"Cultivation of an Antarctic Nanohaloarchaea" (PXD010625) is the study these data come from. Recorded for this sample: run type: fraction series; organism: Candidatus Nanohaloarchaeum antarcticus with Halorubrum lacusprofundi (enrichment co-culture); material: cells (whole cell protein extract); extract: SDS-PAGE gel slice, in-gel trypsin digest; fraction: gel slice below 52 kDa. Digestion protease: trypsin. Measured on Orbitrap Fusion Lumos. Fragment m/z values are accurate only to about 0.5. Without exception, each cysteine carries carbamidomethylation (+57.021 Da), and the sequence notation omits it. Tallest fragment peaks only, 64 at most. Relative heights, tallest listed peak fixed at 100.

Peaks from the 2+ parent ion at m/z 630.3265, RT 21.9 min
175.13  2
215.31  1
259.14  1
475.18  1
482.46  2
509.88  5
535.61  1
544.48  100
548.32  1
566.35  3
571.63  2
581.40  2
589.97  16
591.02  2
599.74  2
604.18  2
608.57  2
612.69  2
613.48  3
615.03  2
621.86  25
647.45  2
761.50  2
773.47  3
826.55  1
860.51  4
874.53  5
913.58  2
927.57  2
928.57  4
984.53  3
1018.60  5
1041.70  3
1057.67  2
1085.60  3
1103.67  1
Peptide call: GDGRLNVNSATR, 0.99
Modifications: none; Explained intensity: 54%; Bonds covered: 7 of 11; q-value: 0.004
Peak identities: {"544.48": "y10++", "613.48": "b6", "826.55": "b8", "874.53": "y8", "913.58": "b9", "984.53": "b10", "1085.60": "b11"}